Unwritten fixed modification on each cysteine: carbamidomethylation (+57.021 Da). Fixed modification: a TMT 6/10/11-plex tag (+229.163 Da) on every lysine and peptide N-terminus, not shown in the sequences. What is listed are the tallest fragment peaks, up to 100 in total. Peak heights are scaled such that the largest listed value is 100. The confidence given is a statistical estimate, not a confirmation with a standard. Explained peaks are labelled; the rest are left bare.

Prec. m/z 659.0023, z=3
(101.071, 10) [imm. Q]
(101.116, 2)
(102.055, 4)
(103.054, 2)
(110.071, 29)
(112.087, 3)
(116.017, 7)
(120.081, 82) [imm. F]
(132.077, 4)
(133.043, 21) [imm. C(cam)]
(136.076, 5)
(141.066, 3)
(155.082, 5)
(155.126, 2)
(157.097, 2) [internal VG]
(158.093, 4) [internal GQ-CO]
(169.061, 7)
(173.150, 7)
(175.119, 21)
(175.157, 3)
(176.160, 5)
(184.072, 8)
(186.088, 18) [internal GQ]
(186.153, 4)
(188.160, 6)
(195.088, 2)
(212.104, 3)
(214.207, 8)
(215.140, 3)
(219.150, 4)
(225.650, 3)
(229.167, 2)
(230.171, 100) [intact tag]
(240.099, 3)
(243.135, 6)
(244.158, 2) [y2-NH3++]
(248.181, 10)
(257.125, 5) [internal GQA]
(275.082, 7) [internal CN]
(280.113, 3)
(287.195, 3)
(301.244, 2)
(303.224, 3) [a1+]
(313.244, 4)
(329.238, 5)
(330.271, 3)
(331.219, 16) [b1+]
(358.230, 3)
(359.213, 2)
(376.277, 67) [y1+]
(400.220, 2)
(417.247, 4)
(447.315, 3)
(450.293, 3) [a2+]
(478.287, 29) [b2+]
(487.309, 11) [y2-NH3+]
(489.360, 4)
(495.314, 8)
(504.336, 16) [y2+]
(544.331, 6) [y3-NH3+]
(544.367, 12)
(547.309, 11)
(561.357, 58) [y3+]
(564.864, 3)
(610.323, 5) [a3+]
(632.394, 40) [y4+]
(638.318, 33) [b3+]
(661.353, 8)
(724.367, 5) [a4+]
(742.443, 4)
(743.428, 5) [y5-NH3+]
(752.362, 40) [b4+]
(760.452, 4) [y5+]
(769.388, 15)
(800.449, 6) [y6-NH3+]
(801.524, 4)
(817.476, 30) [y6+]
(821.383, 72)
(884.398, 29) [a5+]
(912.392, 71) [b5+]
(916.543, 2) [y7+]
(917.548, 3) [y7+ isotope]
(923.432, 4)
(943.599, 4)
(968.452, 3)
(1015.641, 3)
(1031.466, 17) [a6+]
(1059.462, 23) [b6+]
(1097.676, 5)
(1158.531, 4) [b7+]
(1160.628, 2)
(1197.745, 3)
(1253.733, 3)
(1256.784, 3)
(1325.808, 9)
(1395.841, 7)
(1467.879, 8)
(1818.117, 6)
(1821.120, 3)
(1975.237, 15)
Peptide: TFCNCFVGQAGQK 99%
Mods: only the fixed ones | Formula: C80[13C]8H137N21[15N]2O24S2 | Monoisotopic mass: 1973.9857 Da | Precursor mass error: -0.3 ppm | Intensity explained: 65% | Backbone bonds with an ion: 12 of 12 | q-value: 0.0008 | Protein match: Phospholipase A-2-activating protein (PLAA, Q9Y263) | Position in protein: 662-674 | Taxon: Homo sapiens | Observed mass: 1973.985 Da | Stretches of unproven order: none

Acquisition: The sample was obtained from Homo sapiens. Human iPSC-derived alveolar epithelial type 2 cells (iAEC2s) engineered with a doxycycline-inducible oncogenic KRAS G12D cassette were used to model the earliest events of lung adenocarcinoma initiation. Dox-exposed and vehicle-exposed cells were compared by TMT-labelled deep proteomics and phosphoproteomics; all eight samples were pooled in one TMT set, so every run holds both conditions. Conditions of this sample: strain: iPSC line with NKX2-1 GFP and SFTPC tdTomato reporters; material: iPSC-derived alveolar epithelial type 2 cells; genotype: doxycycline-inducible KRAS G12D in AAVS1; extract: whole proteome; tmt mix: doxycycline vs vehicle. The protease here was trypsin. Recorded on Q Exactive HF-X. Fragment m/z values are singly charged equivalents where a charge could be assigned, and as recorded otherwise.